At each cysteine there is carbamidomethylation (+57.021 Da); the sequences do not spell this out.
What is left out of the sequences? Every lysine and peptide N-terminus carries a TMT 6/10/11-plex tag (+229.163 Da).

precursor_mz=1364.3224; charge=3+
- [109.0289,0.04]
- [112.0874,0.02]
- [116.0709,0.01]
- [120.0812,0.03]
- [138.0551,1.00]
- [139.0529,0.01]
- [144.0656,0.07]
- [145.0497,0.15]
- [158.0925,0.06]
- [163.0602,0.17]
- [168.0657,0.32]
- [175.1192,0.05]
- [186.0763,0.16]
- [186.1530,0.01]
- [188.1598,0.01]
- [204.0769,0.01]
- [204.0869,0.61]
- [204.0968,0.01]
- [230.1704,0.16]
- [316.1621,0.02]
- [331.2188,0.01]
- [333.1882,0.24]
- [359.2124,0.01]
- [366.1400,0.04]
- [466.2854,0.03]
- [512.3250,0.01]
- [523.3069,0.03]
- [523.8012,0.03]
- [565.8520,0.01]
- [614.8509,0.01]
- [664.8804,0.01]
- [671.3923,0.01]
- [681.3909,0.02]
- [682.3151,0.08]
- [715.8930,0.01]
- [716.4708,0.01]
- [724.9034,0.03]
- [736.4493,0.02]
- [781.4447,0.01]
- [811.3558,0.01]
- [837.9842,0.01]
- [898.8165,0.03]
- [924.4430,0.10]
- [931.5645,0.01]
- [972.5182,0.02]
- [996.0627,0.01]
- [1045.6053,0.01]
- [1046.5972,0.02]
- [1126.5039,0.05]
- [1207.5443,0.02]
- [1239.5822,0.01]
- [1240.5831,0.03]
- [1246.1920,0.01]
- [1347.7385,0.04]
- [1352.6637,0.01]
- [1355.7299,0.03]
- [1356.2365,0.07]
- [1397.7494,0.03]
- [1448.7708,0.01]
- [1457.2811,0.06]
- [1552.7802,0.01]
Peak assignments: 112.0874 (R-NH3 immonium); 120.0812 (F immonium); 138.0551 (HexNAc fragment); 144.0656 (HexNAc fragment); 158.0925 (y1-NH3); 168.0657 (HexNAc-2H2O); 175.1192 (y1); 186.0763 (HexNAc-H2O); 204.0869 (HexNAc); 230.1704 (cleaved tag); 316.1621 (y3-NH3); 331.2188 (a1); 333.1882 (y3); 359.2124 (b1); 366.1400 (HexHexNAc); 466.2854 (b4++); 523.3069 (b5++); 614.8509 (b7-NH3++); 671.3923 (b8-NH3++); 682.3151 (y6); 716.4708 (b2); 736.4493 (b9++); 811.3558 (y7); 924.4430 (y8); 931.5645 (b4); 1045.6053 (b5); 1126.5039 (y10); 1239.5822 (y11); 1240.5831 (y11 13C); 1352.6637 (y12); 1355.7299 (Y0++); 1356.2365 (Y0++ 13C); 1457.2811 (Y1++); 1552.7802 (y14)
Peptide: EKTNN(+1378.48)ISILLSDLEFSDTGR with an M+2 precursor (90%)
Modified residues: an N-glycan of composition HexNAc2Hex6 on N5; Elemental formula: C164[13C]8H284N30[15N]2O80; Monoisotopic mass: 4087.9348 Da; Explained intensity: 81%; Protein: Sodium channel regulatory subunit beta-4 (Scn4b, Q7M729); Position in protein: 109-128; Protein's organism: Mus musculus

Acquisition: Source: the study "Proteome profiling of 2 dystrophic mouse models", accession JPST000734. The sample comes from Mus musculus. Experimental condition: strain: C57BL/6 background; material: tibialis anterior muscle; health: mixed: healthy and Duchenne muscular dystrophy models; time: 16 weeks of age; multiplexed genotypes: wild type, mdx, mdx52 (3 mice each); fraction: IEF fraction 35. Protease: trypsin. The measurements used Q Exactive as the mass spectrometer and HCD for fragmentation.